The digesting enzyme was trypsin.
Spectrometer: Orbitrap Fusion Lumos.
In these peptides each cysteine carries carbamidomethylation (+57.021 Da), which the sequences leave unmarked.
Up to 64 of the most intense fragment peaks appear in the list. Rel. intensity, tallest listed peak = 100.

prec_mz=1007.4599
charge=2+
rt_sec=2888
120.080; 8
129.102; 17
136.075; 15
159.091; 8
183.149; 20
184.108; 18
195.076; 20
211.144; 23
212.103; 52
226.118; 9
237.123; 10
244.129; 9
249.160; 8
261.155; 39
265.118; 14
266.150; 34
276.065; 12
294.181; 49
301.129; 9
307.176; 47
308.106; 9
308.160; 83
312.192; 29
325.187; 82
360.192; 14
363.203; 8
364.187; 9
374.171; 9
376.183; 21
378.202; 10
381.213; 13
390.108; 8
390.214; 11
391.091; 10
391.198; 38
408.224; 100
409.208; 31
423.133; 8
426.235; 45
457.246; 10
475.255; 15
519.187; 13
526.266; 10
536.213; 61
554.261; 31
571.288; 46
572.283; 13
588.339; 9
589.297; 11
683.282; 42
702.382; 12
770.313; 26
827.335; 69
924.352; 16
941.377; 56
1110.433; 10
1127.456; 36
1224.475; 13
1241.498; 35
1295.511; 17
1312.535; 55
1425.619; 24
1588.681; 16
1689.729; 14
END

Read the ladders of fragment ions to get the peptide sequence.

Neutral mass 2012.905 Da (precursor m/z 1007.4599, 2+).

We read the y series from the C-terminus, starting from water plus a proton (19.018):
y2 261.155: +242.137 = a gap, perhaps E + L/I, or K + N
y3 376.183: +115.028 = D
y4 536.213: +160.030 = C(+57.02)
y5 683.282: +147.069 = F
y6 770.313: +87.031 = S
y7 827.335: +57.022 = G
y8 941.377: +114.042 = N
y9 1127.456: +186.079 = W
y10 1241.498: +114.042 = N
y11 1312.535: +71.037 = A
y12 1425.619: +113.084 = L/I
y13 1588.681: +163.062 = Y
y14 1689.729: +101.048 = T
Between the last y ion and the whole peptide (MH+): 324.18 = unidentified residues

b series, N-terminal end first, starting from the mass of a proton (1.007):
b2 212.103: +211.096 = a gap, perhaps N + P
b3 325.187: +113.084 = L/I
b4 426.235: +101.048 = T
b5 589.297: +163.062 = Y
b6 702.382: +113.085 = L/I

Result: (211.096 Da)LTYLANWNGSFCD(242.137 Da), incomplete where a mass is shown. I and L are not distinguished.

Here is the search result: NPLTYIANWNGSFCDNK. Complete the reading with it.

NP weighs 211.096, for the gap of 211.096.
NK weighs 242.138, for the gap of 242.137.
The peptide's calculated mass is 2012.905 Da.

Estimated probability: 0.99
Assigned peaks: [(261.155, "y2"), (376.183, "y3"), (536.213, "y4"), (683.282, "y5"), (770.313, "y6"), (827.335, "y7"), (941.377, "y8"), (1127.456, "y9"), (1241.498, "y10"), (1312.535, "y11"), (1425.619, "y12"), (1588.681, "y13"), (1689.729, "y14"), (212.103, "b2"), (325.187, "b3"), (426.235, "b4"), (589.297, "b5"), (702.382, "b6"), (129.102, "y1-H2O"), (244.129, "y2-NH3"), (519.187, "y4-NH3"), (924.352, "y8-NH3"), (1110.433, "y9-NH3"), (1224.475, "y10-NH3"), (1295.511, "y11-NH3"), (195.076, "b2-NH3"), (307.176, "b3-H2O"), (308.160, "b3-NH3"), (408.224, "b4-H2O"), (409.208, "b4-NH3"), (571.288, "b5-H2O"), (184.108, "a2"), (183.149, "int PL-CO"), (211.144, "int PL"), (237.123, "int TY-CO"), (265.118, "int TY"), (276.065, "int CD"), (294.181, "int PLT-H2O"), (301.129, "int NW"), (308.106, "int FC"), (312.192, "int PLT"), (360.192, "int LTY-H2O"), (378.202, "int LTY"), (390.108, "int CDN"), (423.133, "int FCD"), (475.255, "int PLTY"), (588.339, "int PLTYI"), (120.080, "imm F"), (136.075, "imm Y"), (159.091, "imm W")]